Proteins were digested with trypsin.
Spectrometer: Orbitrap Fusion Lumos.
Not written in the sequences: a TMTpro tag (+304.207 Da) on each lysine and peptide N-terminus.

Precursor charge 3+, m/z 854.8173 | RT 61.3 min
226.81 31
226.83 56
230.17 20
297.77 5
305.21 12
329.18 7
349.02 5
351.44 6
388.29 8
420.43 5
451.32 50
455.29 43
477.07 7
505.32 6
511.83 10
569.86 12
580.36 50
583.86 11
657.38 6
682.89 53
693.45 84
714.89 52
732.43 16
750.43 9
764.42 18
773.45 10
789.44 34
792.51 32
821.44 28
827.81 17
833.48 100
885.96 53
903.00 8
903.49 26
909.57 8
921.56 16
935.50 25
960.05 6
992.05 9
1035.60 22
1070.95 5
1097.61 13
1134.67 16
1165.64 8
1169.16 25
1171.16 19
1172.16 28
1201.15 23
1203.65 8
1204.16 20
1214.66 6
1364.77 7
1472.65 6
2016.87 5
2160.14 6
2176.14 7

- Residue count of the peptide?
  A total of 15 residues.

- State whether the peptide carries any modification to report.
  Yep: oxidation on M7.

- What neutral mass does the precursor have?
  Subtract 1.00728 from the m/z and multiply the result by 3: 2561.430 Da.

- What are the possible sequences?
  GKDLGSM[+15.9949]DVNEVIEK, 99%

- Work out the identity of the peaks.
  833.48: precursor-CH4SO+++; 693.45: y3; 885.96: b11++; 714.89: b8++; 451.32: y1; 580.36: y2; 455.29: b3++; 792.51: y4; 821.44: b10++; 935.50: b12++; 1035.60: y6; 764.42: b9++; 921.56: y5; 1134.67: y7; 305.21: whole tag; 583.86: b6++; 511.83: b4++; 992.05: b13++; 909.57: b3; 1364.77: b8-CH4SO; 657.38: b7++

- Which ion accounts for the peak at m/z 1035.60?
  Peak at m/z 1035.60, assigned y6: the last 6 residues (NEVIEK), charge 1+.

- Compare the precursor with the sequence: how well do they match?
  The theoretical value, m/z 854.8137, yields a relative error of +4.2 ppm.

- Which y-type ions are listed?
  y1, y2, y3, y4, y5, y6 and y7.

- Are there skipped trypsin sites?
  1, located after K2.